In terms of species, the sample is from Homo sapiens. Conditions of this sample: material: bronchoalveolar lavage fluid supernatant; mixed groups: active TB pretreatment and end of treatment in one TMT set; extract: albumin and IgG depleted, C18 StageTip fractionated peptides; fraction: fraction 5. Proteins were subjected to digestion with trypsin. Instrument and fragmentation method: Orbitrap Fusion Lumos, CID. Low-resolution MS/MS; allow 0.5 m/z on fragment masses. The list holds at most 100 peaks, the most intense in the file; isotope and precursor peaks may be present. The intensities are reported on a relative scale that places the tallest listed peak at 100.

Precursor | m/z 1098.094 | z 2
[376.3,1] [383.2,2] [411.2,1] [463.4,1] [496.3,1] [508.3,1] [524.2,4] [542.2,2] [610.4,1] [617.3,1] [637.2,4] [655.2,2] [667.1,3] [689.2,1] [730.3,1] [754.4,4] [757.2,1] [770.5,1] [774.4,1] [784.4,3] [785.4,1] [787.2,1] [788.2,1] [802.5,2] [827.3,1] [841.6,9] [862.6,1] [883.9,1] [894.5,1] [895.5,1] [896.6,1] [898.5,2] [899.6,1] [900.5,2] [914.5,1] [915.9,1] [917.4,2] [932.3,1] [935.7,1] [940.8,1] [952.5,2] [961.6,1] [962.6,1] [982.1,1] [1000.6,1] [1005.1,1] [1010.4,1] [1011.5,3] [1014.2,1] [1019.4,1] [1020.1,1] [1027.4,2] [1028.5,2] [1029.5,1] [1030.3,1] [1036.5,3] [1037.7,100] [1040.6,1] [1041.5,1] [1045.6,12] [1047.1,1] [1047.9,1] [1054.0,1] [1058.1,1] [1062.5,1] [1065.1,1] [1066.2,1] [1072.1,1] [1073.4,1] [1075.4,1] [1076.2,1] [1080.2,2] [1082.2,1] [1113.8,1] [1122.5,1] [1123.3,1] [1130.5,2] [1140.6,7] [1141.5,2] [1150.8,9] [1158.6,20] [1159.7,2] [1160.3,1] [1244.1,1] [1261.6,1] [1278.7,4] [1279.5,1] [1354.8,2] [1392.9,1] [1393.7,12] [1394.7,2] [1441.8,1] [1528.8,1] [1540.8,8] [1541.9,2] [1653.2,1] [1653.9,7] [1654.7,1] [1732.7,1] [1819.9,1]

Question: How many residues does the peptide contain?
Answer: 18 residues in total.

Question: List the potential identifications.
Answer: EEGLILFDQIPVSSGFSK(tmt) 99%

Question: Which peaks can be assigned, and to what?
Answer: y5+ 754.4 | y6+ 841.6 | y8+ 1037.7 | y9+ 1150.8 | y10+ 1278.7 | y11+ 1393.7 | y12+ 1540.8 | y13+ 1653.9 | b9+ 1045.6 | b10+ 1158.6 | b12+ 1354.8 | b5-H2O+ 524.2 | b6-H2O+ 637.2 | b7-H2O+ 784.4 | b8-NH3+ 900.5 | b9-H2O+ 1027.4 | b10-H2O+ 1140.6 | b7-H2O+ iso1 785.4 | b10+ iso1 1159.7 | y10+ iso1 1279.5 | y11+ iso1 1394.7 | y12+ iso1 1541.9 | y13+ iso1 1654.7

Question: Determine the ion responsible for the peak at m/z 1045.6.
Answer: m/z: 1045.6 | Ion: b9+ | Description: the first 9 residues (EEGLILFDQ), charge 1+

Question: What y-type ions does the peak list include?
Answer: y5, y6, y8, y9, y10, y11, y12 and y13.

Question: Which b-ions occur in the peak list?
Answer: b9, b10 and b12.

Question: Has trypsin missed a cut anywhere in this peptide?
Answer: Count: 0.